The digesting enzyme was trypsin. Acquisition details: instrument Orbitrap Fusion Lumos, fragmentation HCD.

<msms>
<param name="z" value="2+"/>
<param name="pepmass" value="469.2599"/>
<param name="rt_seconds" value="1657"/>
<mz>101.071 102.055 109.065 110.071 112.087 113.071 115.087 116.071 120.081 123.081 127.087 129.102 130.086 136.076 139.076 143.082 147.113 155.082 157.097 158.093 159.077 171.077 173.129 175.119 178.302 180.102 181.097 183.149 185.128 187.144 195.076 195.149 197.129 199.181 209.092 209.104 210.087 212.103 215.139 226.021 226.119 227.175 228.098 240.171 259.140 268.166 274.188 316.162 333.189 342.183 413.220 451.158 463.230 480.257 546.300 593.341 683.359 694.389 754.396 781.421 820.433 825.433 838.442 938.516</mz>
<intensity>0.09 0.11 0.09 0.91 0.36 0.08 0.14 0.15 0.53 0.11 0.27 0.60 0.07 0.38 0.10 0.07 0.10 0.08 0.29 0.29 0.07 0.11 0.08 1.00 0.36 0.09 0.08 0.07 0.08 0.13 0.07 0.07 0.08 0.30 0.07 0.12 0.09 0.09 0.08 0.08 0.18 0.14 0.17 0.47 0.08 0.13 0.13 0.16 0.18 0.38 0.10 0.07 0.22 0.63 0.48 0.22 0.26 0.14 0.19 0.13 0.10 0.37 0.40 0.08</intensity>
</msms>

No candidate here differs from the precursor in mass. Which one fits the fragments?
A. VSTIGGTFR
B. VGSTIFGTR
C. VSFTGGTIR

B, i.e. VGSTIFGTR.

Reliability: 99%
Ion assignments:
| m/z | ion |
|---|---|
| 112.087 | imm. R-NH3 |
| 120.081 | imm. F |
| 129.102 | a2 |
| 157.097 | b2 |
| 158.093 | y1-NH3 |
| 175.119 | y1 |
| 226.119 | b3-H2O |
| 259.140 | y2-NH3 |
| 316.162 | y3-NH3 |
| 333.189 | y3 |
| 463.230 | y4-NH3 |
| 480.257 | y4 |
| 593.341 | y5 |
| 694.389 | y6 |
| 781.421 | y7 |
| 820.433 | y8-H2O |
| 838.442 | y8 |